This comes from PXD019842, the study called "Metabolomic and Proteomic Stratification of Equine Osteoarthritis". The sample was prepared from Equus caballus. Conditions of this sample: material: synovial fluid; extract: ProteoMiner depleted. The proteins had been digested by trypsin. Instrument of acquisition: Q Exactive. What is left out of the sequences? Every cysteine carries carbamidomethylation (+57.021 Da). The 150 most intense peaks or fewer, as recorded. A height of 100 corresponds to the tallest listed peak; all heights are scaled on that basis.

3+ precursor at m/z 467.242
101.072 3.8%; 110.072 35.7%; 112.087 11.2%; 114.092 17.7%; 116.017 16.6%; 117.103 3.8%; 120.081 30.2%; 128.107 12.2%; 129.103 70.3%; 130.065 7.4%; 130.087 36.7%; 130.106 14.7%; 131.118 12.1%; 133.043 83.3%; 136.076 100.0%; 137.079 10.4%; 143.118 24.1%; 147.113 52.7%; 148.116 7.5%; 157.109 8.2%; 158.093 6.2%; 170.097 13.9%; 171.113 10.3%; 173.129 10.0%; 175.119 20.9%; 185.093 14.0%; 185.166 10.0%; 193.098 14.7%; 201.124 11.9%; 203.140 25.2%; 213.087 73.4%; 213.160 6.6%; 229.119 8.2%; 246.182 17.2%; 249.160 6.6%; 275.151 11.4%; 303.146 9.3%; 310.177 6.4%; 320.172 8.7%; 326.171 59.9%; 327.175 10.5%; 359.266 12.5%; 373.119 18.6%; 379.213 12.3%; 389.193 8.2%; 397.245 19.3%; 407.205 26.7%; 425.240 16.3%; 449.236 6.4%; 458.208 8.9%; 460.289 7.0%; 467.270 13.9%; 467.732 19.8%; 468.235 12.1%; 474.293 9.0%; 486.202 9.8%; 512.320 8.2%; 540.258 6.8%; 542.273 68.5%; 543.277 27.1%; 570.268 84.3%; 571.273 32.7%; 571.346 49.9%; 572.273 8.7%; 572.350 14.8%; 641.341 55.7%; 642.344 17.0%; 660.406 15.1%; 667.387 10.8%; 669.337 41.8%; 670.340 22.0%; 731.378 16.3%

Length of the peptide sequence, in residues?
Peptide length = 11 residues.

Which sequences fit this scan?
RYSYVCPDLVK (very high)

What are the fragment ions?
immonium Y = 136.076; b4+ = 570.268; immonium C(cam) = 133.043; y1-H2O+ = 129.103; a4+ = 542.273; int. PDL = 326.171; a5+ = 641.341; y1+ = 147.113; y5+ = 571.346; b5+ = 669.337; y1-NH3+ = 130.087; b4+ M+1 = 571.273; a4+ M+1 = 543.277; b3+ = 407.205; b5+ M+1 = 670.340; int. CPD = 373.119; y2+ = 246.182; a5+ M+1 = 642.344; int. PDLV = 425.240; y6+ = 731.378; y5+ M+1 = 572.350; y1-H2O+ M+1 = 130.106; y3+ = 359.266; a3+ = 379.213; immonium R-NH3 = 112.087; int. PDL M+1 = 327.175; immonium Y M+1 = 137.079; int. CPDL = 486.202; b2-NH3+ = 303.146; y4+ = 474.293; b2+ = 320.172; b4+ M+2 = 572.273; b3-H2O+ = 389.193; y1+ M+1 = 148.116

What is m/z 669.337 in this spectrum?
m/z 669.337 = b5+; the first 5 residues (RYSYV), charge 1+.

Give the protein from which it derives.
Actin-related protein 3B-like protein (K9K2D8), residues 211 to 221 (other genes whose proteins hold it: 1).

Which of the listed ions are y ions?
y1, y2, y3, y4, y5 and y6.